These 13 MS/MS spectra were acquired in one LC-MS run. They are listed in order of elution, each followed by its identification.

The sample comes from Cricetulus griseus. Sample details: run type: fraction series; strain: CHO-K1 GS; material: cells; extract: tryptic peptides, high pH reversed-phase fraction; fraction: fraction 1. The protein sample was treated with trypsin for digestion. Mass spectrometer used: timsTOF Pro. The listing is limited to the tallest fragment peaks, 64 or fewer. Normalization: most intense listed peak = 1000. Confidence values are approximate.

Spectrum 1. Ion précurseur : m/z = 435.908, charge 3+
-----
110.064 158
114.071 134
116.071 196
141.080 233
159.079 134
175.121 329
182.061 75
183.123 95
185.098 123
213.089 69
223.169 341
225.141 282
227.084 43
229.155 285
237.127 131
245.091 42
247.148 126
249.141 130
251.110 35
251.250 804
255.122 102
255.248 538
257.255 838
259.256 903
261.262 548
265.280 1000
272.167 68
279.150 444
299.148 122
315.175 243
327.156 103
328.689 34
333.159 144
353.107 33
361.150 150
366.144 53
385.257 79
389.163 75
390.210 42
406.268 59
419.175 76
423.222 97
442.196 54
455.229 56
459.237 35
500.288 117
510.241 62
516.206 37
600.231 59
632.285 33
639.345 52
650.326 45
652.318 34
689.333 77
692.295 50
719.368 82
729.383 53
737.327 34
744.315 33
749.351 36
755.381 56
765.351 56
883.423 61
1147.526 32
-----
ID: (+304.21)-TEDRDLPR (0.90)
Modified residues: a TMTpro tag on the N-terminus; Chemical formula: C48[13C]7H93N15[15N]2O19; Monoisotopic mass: 1304.7009 Da; Measured neutral mass: 1304.702 Da
Peak annotations:
  175.121 y1
  272.167 y2
  385.257 y3
  500.288 y4
  328.689 y5^2+
  406.268 b1
  650.326 b3
  639.345 y5-17
  883.423 y7-17

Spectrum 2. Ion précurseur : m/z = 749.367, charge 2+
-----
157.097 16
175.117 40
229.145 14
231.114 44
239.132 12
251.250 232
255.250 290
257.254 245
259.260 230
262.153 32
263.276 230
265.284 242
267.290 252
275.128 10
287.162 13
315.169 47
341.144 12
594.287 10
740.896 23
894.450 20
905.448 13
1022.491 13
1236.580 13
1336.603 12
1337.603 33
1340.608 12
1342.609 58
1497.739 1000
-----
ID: (+304.21)-C(+57.02)ESNVQVDSR (0.90)
Modified residues: a TMTpro tag on the N-terminus and carbamidomethylation on C1; Chemical formula: C53[13C]7H101N17[15N]2O23S; Monoisotopic mass: 1496.7214 Da; Measured neutral mass: 1496.719 Da
Peak annotations:
  175.117 y1
  262.153 y2
  594.287 b2
  1022.491 b6
  1236.580 b8

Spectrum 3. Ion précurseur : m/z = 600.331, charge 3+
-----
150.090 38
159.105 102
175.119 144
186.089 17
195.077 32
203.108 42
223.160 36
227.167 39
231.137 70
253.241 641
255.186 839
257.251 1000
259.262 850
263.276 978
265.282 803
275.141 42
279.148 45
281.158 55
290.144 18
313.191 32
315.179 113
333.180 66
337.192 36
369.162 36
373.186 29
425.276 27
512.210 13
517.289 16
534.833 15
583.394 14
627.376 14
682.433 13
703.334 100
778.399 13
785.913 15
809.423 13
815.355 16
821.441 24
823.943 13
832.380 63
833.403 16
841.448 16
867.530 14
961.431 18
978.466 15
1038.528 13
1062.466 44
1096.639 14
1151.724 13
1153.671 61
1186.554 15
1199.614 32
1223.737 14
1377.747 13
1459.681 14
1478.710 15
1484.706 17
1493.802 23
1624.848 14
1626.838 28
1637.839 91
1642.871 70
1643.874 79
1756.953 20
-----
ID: (+304.21)-K(+304.21)TEEGVQEDR (0.90)
Modified residues: a TMTpro tag on the N-terminus and a TMTpro tag on K1; Chemical formula: C63[13C]14H129N17[15N]4O27; Monoisotopic mass: 1797.9718 Da; From protein: Complex I intermediate-associated protein 30, mitochondrial (Ndufaf1, G3H103); Measured neutral mass: 1797.971 Da
Peak annotations:
  175.119 y1
  290.144 y2
  703.334 y6
  832.380 y7
  961.431 y8
  1062.466 y9
  1096.639 b4
  1153.671 b5
  1624.848 b9
  815.355 y7-17

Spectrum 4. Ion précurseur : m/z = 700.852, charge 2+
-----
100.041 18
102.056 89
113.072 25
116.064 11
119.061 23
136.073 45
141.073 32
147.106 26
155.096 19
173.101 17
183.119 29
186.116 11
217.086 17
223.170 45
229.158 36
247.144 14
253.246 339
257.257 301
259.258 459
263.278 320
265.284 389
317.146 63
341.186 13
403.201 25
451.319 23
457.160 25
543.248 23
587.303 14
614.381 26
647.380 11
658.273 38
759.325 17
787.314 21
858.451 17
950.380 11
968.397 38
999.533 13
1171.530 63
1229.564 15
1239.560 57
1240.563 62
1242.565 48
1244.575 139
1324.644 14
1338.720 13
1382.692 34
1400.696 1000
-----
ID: (+42.01)-GEASRDEYK(+304.21) (0.90)
Modified residues: acetylation on the N-terminus and a TMTpro tag on K9; Chemical formula: C53[13C]7H94N14[15N]2O22; Monoisotopic mass: 1399.6904 Da; From protein: MIF4G domain-containing protein (Mif4gd, G3GTE7); Measured neutral mass: 1399.689 Da
Peak annotations:
  451.319 y1
  614.381 y2
  858.451 y4
  100.041 b1
  543.248 b5
  658.273 b6
  787.314 b7
  950.380 b8
  759.325 a7
  1400.696 prec
  102.056 imm. E
  136.073 imm. Y

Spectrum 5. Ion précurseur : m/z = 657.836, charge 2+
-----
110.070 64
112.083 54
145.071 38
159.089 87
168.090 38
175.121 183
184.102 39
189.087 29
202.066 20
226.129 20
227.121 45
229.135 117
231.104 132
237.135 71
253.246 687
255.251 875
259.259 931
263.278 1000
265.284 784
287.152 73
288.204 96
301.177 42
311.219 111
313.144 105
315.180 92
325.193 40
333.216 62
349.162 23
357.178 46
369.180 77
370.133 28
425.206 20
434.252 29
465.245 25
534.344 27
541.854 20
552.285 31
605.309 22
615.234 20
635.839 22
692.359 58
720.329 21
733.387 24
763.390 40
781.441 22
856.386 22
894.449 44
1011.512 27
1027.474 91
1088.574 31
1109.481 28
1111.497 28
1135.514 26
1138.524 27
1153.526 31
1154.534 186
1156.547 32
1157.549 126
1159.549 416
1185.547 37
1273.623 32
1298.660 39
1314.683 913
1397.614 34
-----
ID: (+304.21)-C(+57.02)SASTTDLR (0.90)
Modified residues: a TMTpro tag on the N-terminus and carbamidomethylation on C1; Chemical formula: C46[13C]7H92N14[15N]2O20S; Monoisotopic mass: 1313.6570 Da; Measured neutral mass: 1313.657 Da
Peak annotations:
  175.121 y1
  288.204 y2
  692.359 y6
  763.390 y7
  465.245 b1
  552.285 b2
  1027.474 b7
  605.309 b3-18

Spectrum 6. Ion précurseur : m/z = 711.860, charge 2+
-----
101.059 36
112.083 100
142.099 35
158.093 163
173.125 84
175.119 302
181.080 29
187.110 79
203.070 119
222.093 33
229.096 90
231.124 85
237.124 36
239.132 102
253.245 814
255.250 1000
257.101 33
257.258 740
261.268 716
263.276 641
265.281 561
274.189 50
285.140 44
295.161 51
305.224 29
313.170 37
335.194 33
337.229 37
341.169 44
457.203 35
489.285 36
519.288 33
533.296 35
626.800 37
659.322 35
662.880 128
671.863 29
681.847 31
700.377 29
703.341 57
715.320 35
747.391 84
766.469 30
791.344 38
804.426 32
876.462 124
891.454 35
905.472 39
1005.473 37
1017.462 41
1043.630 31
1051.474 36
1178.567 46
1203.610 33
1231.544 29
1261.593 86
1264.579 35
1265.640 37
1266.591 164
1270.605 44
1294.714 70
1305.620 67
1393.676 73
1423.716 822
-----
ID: (+304.21)-NNVDSAEDVR (0.90)
Modified residues: a TMTpro tag on the N-terminus; Chemical formula: C51[13C]7H96N16[15N]2O23; Monoisotopic mass: 1421.7071 Da; From protein: Protein HID1 isoform X1 (Hid1, A0A9J7GBX3); Measured neutral mass: 1421.705 Da
Peak annotations:
  175.119 y1
  274.189 y2
  791.344 y7
  533.296 b2
  747.391 b4
  905.472 b6
  158.093 y1-17
  1017.462 b7-17
  703.341 prec-17^2+

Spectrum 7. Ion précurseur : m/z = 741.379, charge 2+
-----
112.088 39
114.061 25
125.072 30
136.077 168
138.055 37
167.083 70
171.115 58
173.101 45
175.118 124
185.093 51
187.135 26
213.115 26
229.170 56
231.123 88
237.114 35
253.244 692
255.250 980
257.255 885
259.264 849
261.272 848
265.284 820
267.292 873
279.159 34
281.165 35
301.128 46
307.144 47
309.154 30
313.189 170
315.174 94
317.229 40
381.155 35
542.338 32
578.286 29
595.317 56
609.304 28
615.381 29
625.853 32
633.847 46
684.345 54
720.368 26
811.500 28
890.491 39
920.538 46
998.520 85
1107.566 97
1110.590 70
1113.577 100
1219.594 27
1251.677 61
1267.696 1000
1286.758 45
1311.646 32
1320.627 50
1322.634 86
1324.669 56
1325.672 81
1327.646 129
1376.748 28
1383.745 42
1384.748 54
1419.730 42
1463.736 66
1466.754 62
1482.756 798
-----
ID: (+42.01)-GDPSYSEK(+304.21)PR (0.90)
Modified residues: acetylation on the N-terminus and a TMTpro tag on K8; Chemical formula: C58[13C]7H101N15[15N]2O22; Monoisotopic mass: 1480.7483 Da; From protein: Rho GTPase activating protein 6 (Arhgap6, A0A8C2QL86); Measured neutral mass: 1480.743 Da
Peak annotations:
  175.118 y1
  920.538 y5
  1267.696 y8
  112.088 imm. R-17
  136.077 imm. Y

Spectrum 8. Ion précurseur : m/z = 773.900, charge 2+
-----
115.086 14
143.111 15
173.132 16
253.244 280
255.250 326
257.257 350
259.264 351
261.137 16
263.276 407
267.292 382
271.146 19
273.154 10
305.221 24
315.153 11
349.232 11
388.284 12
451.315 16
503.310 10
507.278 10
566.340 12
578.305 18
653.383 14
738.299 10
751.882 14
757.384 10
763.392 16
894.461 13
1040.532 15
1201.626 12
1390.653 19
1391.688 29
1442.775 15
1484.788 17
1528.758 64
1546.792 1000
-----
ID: (+304.21)-DSAANMSDK(+304.21) (0.90)
Modified residues: a TMTpro tag on the N-terminus and a TMTpro tag on K9; Chemical formula: C51[13C]14H109N13[15N]4O23S; Monoisotopic mass: 1545.7954 Da; Measured neutral mass: 1545.785 Da
Peak annotations:
  451.315 y1
  566.340 y2
  653.383 y3
  1040.532 y7
  507.278 b2
  578.305 b3
  763.392 b5
  1546.792 prec

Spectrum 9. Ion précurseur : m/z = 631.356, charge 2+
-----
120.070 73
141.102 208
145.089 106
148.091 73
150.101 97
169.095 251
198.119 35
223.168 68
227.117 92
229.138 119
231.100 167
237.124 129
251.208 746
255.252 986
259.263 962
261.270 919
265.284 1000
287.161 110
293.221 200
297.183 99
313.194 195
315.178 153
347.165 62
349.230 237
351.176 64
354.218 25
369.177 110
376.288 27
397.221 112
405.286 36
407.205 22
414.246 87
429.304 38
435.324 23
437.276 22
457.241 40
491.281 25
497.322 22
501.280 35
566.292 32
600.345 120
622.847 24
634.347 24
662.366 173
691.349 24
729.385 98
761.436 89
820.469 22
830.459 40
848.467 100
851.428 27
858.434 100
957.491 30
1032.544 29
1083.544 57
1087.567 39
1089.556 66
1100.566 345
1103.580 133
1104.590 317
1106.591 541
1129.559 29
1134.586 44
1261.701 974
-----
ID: (+304.21)-VEEVSPAAR (0.90)
Modified residues: a TMTpro tag on the N-terminus; Chemical formula: C48[13C]7H93N13[15N]2O18; Monoisotopic mass: 1260.6999 Da; Measured neutral mass: 1260.697 Da
Peak annotations:
  414.246 y4
  501.280 y5
  600.345 y6
  729.385 y7
  858.434 y8
  662.366 b3
  761.436 b4
  848.467 b5
  397.221 y4-17
  830.459 b5-18
  376.288 a1
  820.469 a5
  622.847 prec-17^2+
  1261.701 prec

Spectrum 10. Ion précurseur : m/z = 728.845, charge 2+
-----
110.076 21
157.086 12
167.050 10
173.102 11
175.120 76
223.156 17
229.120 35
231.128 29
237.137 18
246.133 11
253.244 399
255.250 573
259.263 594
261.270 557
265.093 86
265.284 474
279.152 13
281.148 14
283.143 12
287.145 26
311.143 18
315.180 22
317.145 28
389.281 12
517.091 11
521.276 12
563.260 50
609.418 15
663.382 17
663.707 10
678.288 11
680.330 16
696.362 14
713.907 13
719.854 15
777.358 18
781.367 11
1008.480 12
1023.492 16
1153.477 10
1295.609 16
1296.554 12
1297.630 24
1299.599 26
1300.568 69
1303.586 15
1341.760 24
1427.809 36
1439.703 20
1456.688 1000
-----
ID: (+304.21)-TNC(+57.02)VDC(+57.02)LDR (0.90)
Modified residues: a TMTpro tag on the N-terminus, carbamidomethylation on C3 and carbamidomethylation on C6; Chemical formula: C51[13C]7H98N16[15N]2O21S2; Monoisotopic mass: 1455.6771 Da; From protein: FIG4 phosphoinositide 5-phosphatase (Fig4, G3GXM2); Measured neutral mass: 1455.675 Da
Peak annotations:
  175.120 y1
  563.260 y4
  678.288 y5
  777.358 y6
  680.330 b3
  1456.688 prec

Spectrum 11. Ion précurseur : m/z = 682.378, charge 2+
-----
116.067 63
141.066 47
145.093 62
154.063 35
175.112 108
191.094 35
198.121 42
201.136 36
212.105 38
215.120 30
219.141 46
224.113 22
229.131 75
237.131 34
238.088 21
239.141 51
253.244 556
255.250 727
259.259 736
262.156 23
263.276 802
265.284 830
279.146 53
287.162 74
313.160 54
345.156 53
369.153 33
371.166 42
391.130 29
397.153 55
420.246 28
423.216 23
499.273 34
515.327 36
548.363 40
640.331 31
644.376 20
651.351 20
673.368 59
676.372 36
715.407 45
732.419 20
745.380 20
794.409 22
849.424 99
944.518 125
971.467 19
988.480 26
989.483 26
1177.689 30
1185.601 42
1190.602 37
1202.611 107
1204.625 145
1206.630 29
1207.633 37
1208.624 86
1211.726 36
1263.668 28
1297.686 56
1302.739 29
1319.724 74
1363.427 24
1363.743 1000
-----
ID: (+304.21)-DQTAELLNR (0.90)
Modified residues: a TMTpro tag on the N-terminus; Chemical formula: C51[13C]7H99N15[15N]2O20; Monoisotopic mass: 1362.7428 Da; Measured neutral mass: 1362.741 Da
Peak annotations:
  515.327 y4
  644.376 y5
  715.407 y6
  944.518 y8
  420.246 b1
  849.424 b5
  673.368 prec-18^2+
  1363.743 prec

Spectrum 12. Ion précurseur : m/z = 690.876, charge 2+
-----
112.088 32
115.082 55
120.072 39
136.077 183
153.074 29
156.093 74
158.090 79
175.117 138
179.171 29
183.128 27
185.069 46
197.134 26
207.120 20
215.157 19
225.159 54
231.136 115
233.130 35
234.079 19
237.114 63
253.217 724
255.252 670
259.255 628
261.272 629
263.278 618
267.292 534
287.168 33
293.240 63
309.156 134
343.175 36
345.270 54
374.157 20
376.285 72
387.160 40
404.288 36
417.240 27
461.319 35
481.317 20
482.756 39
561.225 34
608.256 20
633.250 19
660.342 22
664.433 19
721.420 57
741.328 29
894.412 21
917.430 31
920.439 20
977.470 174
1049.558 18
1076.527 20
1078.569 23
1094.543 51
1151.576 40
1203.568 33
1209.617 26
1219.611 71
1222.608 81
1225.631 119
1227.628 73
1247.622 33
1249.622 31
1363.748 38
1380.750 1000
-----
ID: (+304.21)-VGPYNEELR (0.90)
Modified residues: a TMTpro tag on the N-terminus; Chemical formula: C55[13C]7H98N14[15N]2O19; Monoisotopic mass: 1379.7370 Da; Measured neutral mass: 1379.737 Da
Peak annotations:
  175.117 y1
  417.240 y3
  660.342 y5
  920.439 y7
  977.470 y8
  404.288 b1
  721.420 b4
  158.090 y1-17
  1076.527 b7-17
  376.285 a1
  1380.750 prec
  112.088 imm. R-17
  136.077 imm. Y

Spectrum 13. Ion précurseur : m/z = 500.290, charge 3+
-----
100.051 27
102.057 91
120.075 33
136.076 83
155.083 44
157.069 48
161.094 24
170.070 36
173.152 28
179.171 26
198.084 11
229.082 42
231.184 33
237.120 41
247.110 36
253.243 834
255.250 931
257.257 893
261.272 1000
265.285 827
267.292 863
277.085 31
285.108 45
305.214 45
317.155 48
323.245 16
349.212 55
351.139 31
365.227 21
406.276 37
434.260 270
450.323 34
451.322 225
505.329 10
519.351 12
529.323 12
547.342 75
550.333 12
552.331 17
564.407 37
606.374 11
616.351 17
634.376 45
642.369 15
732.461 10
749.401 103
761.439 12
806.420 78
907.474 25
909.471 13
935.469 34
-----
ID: (+304.21)-ELSDGEIK(+304.21) (0.90)
Modified residues: a TMTpro tag on the N-terminus and a TMTpro tag on K8; Chemical formula: C53[13C]14H113N11[15N]4O22; Monoisotopic mass: 1497.8536 Da; Measured neutral mass: 1497.848 Da
Peak annotations:
  451.322 y1
  564.407 y2
  434.260 b1
  547.342 b2
  634.376 b3
  749.401 b4
  806.420 b5
  935.469 b6
  732.461 y4-18
  519.351 a2
  606.374 a3
  907.474 a6
  102.057 imm. E
  305.214 cleaved tag